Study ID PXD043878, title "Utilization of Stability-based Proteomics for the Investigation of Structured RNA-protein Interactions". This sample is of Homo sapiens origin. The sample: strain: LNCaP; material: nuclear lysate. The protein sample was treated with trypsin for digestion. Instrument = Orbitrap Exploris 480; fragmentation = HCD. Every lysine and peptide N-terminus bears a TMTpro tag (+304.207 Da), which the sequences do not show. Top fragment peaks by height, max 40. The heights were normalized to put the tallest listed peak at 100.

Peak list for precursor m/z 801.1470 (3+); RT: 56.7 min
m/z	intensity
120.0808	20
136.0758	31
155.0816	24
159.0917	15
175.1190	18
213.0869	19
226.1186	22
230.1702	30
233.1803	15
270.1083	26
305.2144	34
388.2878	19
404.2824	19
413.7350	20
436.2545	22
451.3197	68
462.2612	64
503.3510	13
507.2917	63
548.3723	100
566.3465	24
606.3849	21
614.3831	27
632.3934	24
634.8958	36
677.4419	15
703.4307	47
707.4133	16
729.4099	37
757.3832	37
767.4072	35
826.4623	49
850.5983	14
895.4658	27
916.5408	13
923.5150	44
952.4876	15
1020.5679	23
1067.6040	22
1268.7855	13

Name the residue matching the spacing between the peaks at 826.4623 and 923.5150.
Gap of 97.0527 observed, consistent with residue mass 97.0528 for proline (P).

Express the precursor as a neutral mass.
2400.419 Da, i.e. (m/z − 1.00728) × 3.

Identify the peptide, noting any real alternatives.
LKVFDGIPPPYDK (99%)

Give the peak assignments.
451.32 -> y1 | 462.26 -> y5^2 | 826.46 -> y4 | 923.52 -> y5 | 729.41 -> y3 | 634.90 -> b6^2 | 305.21 -> whole tag | 136.08 -> imm. Y | 566.35 -> y2 | 1020.57 -> y6 | 606.38 -> b5^2 | 413.74 -> y4^2 | 120.08 -> imm. F | 850.60 -> b2 | 1268.79 -> b6